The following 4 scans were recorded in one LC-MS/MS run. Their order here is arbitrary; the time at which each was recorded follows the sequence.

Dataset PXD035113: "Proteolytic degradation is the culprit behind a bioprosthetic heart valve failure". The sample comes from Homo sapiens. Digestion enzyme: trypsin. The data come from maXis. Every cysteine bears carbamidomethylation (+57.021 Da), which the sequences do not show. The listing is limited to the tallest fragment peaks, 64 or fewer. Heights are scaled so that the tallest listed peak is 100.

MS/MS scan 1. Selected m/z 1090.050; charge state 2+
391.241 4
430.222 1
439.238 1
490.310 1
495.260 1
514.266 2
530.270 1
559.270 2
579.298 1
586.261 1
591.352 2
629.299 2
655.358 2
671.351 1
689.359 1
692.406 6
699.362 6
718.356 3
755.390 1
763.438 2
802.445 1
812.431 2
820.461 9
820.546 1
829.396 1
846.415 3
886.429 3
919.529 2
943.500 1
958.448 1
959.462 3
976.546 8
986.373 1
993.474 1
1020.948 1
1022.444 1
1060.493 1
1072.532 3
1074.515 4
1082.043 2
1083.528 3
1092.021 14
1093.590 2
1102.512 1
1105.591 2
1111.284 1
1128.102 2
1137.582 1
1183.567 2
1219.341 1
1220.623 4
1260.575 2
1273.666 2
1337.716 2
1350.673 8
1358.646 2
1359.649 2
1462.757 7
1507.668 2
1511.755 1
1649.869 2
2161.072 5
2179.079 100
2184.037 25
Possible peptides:
#1 LSAASTWLEDEGVGATTVMLK - firm, 99%
Matched peaks: 391.241 [y3], 430.222 [b5], 490.310 [y4], 591.352 [y5], 692.406 [y6], 763.438 [y7], 802.445 [y8-H2O], 812.431 [b8-H2O], 820.461 [y8], 919.529 [y9], 976.546 [y10], 1074.515 [b10], 1105.591 [y11], 1220.623 [y12], 1260.575 [b12], 1359.649 [b13], 1462.757 [y14]
RT (min): 37.2

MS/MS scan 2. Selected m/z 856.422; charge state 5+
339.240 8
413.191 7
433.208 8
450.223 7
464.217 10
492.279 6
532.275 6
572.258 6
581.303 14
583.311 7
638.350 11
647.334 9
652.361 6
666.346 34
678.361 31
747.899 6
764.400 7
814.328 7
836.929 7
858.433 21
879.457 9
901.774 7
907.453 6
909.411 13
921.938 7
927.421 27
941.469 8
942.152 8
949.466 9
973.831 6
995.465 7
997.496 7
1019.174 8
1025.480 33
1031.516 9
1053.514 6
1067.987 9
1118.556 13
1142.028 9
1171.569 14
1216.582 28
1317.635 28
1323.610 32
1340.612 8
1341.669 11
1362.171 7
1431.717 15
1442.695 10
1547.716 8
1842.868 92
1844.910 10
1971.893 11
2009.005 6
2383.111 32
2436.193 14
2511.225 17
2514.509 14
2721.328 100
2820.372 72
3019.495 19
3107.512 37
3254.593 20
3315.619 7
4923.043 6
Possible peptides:
#1 TCPKPDDLPFSTVVPLKTFYEPGEEITYSCKPGYVSR - firm, 99%
Matched peaks: 339.240 [internal-PLK], 433.208 [internal-PFST], 464.217 [b8++], 532.275 [internal-PFSTV], 581.303 [y5], 666.346 [b18+++], 678.361 [y6], 814.328 [b7], 909.411 [b8-H2O], 921.938 [y16++], 927.421 [b8], 949.466 [y8-NH3], 973.831 [y25+++], 1053.514 [y9], 1067.987 [y18++], 1216.582 [y10], 1317.635 [y11], 1842.868 [y16], 1971.893 [y17], 2009.005 [b35++], 2383.111 [y20], 2436.193 [b21], 2511.225 [y21], 2721.328 [y23], 2820.372 [y24], 3107.512 [y27], 3254.593 [y28]
RT (min): 35.4

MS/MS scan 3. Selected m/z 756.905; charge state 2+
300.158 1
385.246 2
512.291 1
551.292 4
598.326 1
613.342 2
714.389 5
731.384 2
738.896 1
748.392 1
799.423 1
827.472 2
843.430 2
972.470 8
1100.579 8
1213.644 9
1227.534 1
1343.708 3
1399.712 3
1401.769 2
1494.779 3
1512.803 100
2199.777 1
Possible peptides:
#1 IGEIKEETTSHLR - firm, 99%
Matched peaks: 300.158 [b3], 512.291 [y4], 598.326 [y10-H2O++], 613.342 [y5], 714.389 [y6], 748.392 [p-NH3++], 799.423 [b7], 843.430 [y7], 972.470 [y8], 1100.579 [y9], 1213.644 [y10], 1399.712 [y12], 1512.803 [p]
RT (min): 11.3

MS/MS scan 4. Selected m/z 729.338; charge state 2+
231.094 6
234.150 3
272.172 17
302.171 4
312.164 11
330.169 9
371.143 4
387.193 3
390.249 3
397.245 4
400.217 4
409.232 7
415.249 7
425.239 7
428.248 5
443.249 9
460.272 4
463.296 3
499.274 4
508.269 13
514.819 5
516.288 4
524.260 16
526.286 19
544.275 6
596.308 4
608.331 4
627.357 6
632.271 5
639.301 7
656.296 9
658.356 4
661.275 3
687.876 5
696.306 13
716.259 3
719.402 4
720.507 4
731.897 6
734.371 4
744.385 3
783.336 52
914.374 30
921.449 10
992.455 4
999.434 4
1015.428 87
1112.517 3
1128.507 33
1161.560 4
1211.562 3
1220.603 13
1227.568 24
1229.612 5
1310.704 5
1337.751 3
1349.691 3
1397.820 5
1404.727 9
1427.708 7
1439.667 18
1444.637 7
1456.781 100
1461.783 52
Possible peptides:
#1 ETVITMSGDDHPR - firm, 99%
Matched peaks: 231.094 [b2], 272.172 [y2], 302.171 [a3], 330.169 [b3], 409.232 [y3], 425.239 [b4-H2O], 443.249 [b4], 524.260 [y4], 526.286 [b5-H2O], 656.296 [y12-NH3++], 696.306 [y6], 783.336 [y7], 914.374 [y8], 1015.428 [y9], 1128.507 [y10], 1227.568 [y11]
RT (min): 13.3